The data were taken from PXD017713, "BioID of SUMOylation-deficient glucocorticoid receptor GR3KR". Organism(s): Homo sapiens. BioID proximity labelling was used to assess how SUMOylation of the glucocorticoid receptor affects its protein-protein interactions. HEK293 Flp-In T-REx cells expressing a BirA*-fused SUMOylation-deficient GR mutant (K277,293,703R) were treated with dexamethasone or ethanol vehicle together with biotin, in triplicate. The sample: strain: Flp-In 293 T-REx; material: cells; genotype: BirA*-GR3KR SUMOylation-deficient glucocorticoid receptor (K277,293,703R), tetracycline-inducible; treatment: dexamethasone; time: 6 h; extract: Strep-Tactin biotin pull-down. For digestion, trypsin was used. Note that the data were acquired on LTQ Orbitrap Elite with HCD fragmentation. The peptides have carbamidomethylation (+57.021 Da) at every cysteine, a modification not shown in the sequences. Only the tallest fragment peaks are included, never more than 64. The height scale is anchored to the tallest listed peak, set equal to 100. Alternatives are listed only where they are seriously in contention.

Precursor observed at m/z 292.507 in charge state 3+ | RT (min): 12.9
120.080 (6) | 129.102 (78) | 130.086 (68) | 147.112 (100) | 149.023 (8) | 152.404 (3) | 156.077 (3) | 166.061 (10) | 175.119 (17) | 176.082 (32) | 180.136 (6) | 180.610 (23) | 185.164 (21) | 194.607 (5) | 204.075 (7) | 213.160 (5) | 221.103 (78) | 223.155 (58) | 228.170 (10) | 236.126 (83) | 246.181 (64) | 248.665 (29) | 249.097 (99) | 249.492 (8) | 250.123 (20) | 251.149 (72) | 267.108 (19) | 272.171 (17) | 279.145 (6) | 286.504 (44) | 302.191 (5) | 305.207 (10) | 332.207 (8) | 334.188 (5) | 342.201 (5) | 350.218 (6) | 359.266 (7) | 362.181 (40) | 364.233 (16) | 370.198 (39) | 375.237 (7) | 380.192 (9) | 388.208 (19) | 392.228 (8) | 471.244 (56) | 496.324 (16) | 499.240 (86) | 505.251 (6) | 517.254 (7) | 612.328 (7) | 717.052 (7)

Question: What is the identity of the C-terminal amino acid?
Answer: Lysine, i.e. K.

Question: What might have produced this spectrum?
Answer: EHLHIVK
Estimated probability: 0.99

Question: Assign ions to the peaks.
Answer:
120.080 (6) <?> | 129.102 (78) <y1-H2O> | 130.086 (68) <y1-NH3> | 147.112 (100) <y1> | 149.023 (8) <?> | 152.404 (3) <?> | 156.077 (3) <?> | 166.061 (10) <?> | 175.119 (17) <?> | 176.082 (32) <?> | 180.136 (6) <y3²⁺> | 180.610 (23) <?> | 185.164 (21) <internal IV-CO> | 194.607 (5) <?> | 204.075 (7) <?> | 213.160 (5) <internal IV> | 221.103 (78) <?> | 223.155 (58) <internal HL-CO> | 228.170 (10) <y2-H2O> | 236.126 (83) <?> | 246.181 (64) <y2> | 248.665 (29) <y4²⁺> | 249.097 (99) <b2-H2O> | 249.492 (8) <y6³⁺> | 250.123 (20) <b4-H2O²⁺> | 251.149 (72) <internal HL> | 267.108 (19) <b2> | 272.171 (17) <?> | 279.145 (6) <?> | 286.504 (44) <p-H2O³⁺> | 302.191 (5) <?> | 305.207 (10) <y5²⁺> | 332.207 (8) <?> | 334.188 (5) <?> | 342.201 (5) <?> | 350.218 (6) <internal HIV> | 359.266 (7) <y3> | 362.181 (40) <b3-H2O> | 364.233 (16) <internal LHI> | 370.198 (39) <?> | 375.237 (7) <?> | 380.192 (9) <b3> | 388.208 (19) <internal HLH> | 392.228 (8) <?> | 471.244 (56) <?> | 496.324 (16) <y4> | 499.240 (86) <b4-H2O> | 505.251 (6) <?> | 517.254 (7) <b4> | 612.328 (7) <b5-H2O> | 717.052 (7) <?>